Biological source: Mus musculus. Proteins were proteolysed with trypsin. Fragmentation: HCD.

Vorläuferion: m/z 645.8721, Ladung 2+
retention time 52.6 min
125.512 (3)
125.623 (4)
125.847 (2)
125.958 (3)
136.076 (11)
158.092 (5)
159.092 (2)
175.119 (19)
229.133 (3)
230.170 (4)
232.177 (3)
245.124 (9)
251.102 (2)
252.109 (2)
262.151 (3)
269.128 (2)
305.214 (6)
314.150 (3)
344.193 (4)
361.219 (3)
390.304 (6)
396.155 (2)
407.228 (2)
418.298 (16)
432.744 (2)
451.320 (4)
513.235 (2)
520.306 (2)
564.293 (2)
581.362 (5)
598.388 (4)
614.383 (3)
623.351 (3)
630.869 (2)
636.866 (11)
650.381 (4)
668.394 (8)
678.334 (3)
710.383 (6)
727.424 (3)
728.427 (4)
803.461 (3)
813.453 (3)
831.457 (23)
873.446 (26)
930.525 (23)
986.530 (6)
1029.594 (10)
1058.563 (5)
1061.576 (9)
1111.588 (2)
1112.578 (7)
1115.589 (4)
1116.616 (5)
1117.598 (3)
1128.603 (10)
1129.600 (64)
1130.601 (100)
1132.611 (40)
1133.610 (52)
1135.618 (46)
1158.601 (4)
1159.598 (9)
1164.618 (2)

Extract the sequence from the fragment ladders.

Charge 2+ and m/z 645.8721 put the neutral mass of the precursor at 1289.730 Da.

y ions: C-terminus first, starting mass water plus a proton (19.018):
y1 175.119: +156.101 = R
y2 262.151: +87.032 = S
y3 361.219: +99.068 = V
y5 623.351: +262.132 = possibly V + Y (order not shown)
y6 710.383: +87.032 = S
y7 873.446: +163.063 = Y
Delta (MH+ - last y): 417.29 = L/I with the terminal +304.21

With a proton (1.007) as the starting point, the b ladder from the N-terminus reads:
b1 418.298: +417.291 = L/I with the terminal +304.21
b2 581.362: +163.064 = Y
b3 668.394: +87.032 = S
b4 831.457: +163.063 = Y
b5 930.525: +99.068 = V
b6 1029.594: +99.069 = V
b7 1116.616: +87.022 = S
How far from the last b ion to MH+ minus water? 156.11 = R

Match: [TMTpro]-IYSYVVSR, calculated mass 1289.730 Da. These steps cannot tell L from I.

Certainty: 0.99
Peak assignments: 873.446 -> y7+; 930.525 -> b5+; 831.457 -> b4+; 175.119 -> y1+; 418.298 -> b1+; 636.866 -> precursor-H2O++; 136.076 -> imm Y; 1029.594 -> b6+; 245.124 -> y2-NH3+; 668.394 -> b3+; 390.304 -> a1+; 710.383 -> y6+; 305.214 -> tag ion; 1116.616 -> b7+; 158.092 -> y1-NH3+; 581.362 -> b2+; 650.381 -> b3-H2O+; 344.193 -> y3-NH3+; 361.219 -> y3+; 813.453 -> b4-H2O+; 803.461 -> a4+; 262.151 -> y2+; 623.351 -> y5+; 513.235 -> int. YSYV